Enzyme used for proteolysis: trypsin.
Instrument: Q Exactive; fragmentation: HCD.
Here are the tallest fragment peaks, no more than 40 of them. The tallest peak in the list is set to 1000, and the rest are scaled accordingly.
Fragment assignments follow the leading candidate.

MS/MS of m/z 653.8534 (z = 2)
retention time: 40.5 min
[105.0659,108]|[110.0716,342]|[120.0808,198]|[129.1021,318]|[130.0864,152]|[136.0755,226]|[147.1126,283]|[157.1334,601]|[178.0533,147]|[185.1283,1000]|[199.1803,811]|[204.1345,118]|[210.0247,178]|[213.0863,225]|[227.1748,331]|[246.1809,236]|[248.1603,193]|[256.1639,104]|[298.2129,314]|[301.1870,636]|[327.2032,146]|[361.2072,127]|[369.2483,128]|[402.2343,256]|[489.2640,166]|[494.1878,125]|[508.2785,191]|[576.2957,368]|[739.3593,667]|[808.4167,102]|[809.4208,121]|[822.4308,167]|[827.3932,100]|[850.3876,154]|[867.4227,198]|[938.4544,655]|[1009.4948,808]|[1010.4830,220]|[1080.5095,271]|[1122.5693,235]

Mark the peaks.
129.1021 y1-H2O+ | 130.0864 y1-NH3+ | 136.0755 immonium Y | 147.1126 y1+ | 157.1334 a2+ | 185.1283 b2+ | 199.1803 int. LI-CO | 227.1748 int. LI | 246.1809 y2+ | 256.1639 int. IAA | 298.2129 b3+ | 361.2072 y3+ | 369.2483 b4+ | 489.2640 y5+ | 576.2957 y6+ | 739.3593 y7+ | 850.3876 y8-NH3+ | 867.4227 y8+ | 938.4544 y9+ | 1009.4948 y10+ | 1122.5693 y11+

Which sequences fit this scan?
ALIAAQYSGADVK
Confidence in the match: confident, 99%

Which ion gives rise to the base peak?
m/z 185.1283 = b2+; the first 2 residues (AL), charge 1+.

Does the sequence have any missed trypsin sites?
Count: 0.

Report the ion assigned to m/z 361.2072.
The ion at m/z 361.2072 is y3+, corresponding to the last 3 residues (DVK), charge 1+.